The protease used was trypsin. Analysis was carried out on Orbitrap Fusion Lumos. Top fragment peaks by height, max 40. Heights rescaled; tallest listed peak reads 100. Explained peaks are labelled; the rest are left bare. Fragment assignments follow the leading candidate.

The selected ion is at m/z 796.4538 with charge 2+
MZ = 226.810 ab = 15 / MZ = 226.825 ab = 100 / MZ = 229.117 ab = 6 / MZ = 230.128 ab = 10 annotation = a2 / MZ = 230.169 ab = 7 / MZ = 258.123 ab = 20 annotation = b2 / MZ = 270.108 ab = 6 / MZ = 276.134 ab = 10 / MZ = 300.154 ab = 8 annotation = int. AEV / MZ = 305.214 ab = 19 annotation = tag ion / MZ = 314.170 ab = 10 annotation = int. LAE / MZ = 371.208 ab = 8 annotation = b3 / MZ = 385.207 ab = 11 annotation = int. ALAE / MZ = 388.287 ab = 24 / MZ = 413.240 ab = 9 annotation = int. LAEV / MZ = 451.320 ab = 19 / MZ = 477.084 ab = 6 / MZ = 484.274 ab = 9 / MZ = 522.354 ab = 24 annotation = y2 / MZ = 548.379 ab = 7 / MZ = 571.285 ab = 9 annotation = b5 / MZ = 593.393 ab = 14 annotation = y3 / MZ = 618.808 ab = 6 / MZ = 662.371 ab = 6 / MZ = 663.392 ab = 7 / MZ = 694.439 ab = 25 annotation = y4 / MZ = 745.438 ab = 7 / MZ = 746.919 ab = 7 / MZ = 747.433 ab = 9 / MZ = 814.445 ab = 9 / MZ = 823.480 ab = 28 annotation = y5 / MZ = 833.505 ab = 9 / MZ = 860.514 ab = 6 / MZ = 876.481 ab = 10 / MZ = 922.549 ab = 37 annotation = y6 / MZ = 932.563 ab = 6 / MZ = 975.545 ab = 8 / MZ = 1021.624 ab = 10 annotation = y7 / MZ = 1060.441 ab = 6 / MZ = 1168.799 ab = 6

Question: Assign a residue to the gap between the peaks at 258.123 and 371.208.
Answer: Gap of 113.085 observed, consistent with residue mass 113.084 for leucine or isoleucine (L/I).

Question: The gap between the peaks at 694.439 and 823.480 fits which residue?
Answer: Taking the difference yields 129.041, in agreement with glutamate (E), residue mass 129.043.

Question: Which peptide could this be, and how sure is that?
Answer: WALAEVVETAK[TMTpro]A
Estimated probability: 0.99

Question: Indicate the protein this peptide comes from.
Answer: Small ribosomal subunit protein uS17 (rpsQ, Q6MJ23), residues 78 to 89.

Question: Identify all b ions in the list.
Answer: b2, b3 and b5.